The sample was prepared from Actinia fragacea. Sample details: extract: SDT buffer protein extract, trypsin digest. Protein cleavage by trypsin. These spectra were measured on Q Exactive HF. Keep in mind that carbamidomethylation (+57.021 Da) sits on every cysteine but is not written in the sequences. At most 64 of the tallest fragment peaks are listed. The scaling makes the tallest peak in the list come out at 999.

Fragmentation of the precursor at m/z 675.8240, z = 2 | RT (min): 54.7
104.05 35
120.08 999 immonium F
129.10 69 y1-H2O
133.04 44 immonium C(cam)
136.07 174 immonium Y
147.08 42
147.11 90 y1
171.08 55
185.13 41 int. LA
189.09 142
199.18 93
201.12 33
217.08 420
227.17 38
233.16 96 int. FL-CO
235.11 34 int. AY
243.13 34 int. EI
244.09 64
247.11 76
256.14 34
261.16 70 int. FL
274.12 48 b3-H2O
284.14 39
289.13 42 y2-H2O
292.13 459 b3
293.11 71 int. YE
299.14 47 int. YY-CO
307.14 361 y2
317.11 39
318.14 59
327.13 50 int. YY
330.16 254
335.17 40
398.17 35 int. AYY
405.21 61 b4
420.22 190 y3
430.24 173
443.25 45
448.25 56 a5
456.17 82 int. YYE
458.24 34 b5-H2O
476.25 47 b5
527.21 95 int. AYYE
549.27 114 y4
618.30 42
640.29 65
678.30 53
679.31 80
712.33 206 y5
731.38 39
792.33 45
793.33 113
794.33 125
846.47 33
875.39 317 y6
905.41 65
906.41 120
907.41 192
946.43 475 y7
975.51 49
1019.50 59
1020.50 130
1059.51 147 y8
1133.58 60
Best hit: SGFLAYYEICK (confidence 0.99)
Molecular formula: C63H91N13O18S; Theoretical neutral mass: 1349.6326 Da; Explained intensity: 61%; Cleavages seen: 8 of 10; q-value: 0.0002; Protein match: Acidic mammalian chitinase-like (LOC116307680, A0A6P8J1N3); Location: 296-306; Peptide ends: one end was not made by the enzyme